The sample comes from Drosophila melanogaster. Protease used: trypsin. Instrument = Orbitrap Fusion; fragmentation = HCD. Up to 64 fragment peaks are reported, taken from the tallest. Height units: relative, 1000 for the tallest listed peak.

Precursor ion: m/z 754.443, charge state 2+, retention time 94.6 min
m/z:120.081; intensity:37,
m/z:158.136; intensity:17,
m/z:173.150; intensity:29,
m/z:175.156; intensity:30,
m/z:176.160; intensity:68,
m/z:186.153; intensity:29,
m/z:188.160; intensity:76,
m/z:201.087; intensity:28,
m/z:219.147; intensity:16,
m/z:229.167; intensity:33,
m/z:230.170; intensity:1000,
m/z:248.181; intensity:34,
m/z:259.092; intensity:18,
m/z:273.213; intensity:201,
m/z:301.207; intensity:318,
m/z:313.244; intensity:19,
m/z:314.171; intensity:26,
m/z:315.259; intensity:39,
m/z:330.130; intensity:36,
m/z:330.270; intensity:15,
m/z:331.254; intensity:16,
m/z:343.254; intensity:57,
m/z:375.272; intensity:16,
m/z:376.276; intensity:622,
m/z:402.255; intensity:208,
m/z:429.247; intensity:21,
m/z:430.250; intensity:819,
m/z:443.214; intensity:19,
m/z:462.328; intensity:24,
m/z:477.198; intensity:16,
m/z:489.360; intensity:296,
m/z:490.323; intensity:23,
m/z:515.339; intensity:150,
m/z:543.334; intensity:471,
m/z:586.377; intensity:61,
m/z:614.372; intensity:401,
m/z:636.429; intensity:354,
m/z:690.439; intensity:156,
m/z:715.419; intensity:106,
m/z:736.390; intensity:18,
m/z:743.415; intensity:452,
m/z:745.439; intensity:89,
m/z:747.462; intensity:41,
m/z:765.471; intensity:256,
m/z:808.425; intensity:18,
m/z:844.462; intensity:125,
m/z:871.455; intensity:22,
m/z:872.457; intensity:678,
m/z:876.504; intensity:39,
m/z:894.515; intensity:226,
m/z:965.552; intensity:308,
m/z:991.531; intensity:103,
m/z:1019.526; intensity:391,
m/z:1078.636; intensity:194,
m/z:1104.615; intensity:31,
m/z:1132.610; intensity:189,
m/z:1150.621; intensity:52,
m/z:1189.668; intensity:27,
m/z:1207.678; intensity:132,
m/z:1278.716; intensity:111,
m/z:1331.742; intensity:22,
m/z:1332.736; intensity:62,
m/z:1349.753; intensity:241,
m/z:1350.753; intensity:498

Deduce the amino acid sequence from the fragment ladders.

For precursor m/z 754.443 and charge 2+: neutral mass 1506.871 Da.

y fragments, read from the C-terminus, starting with one water and one proton (19.018):
y1 376.276: +357.258 = K(+229.16)
y2 489.360: +113.084 = L/I
y3 636.429: +147.069 = F
y4 765.471: +129.042 = E
y5 894.515: +129.044 = E
y6 965.552: +71.037 = A
y7 1078.636: +113.084 = L/I
y8 1207.678: +129.042 = E
Between the last y ion and the whole peptide (MH+): 300.20 = A with the terminal +229.16

b series, read from the N-terminus, starting from a proton (1.007):
b1 301.207: +300.200 = A with the terminal +229.16
b2 430.250: +129.043 = E
b3 543.334: +113.084 = L/I
b4 614.372: +71.038 = A
b5 743.415: +129.043 = E
b6 872.457: +129.042 = E
b7 1019.526: +147.069 = F
b8 1132.610: +113.084 = L/I
From the final b ion to the whole peptide (MH+ minus water): 357.26 = K(+229.16)

(+229.16)-AELAEEFLK(+229.16) is the matched peptide, and its calculated mass is 1506.870 Da. Telling L from I takes more than these masses.

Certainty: 99%
Peak assignments:
ion	m/z
imm. F	120.081
int AE	201.087
intact tag	230.170
int EE	259.092
a1	273.213
b1	301.207
int ELA	314.171
int AEE	330.130
y1	376.276
a2	402.255
b2	430.250
int ELAE	443.214
int AEEF	477.198
y2	489.360
a3	515.339
b3	543.334
a4	586.377
b4	614.372
y3	636.429
a5	715.419
b5	743.415
p-H2O 2+	745.439
y4-H2O	747.462
y4	765.471
a6	844.462
b6	872.457
y5-H2O	876.504
y5	894.515
y6	965.552
a7	991.531
b7	1019.526
y7	1078.636
a8	1104.615
b8	1132.610
y8-H2O	1189.668
y8	1207.678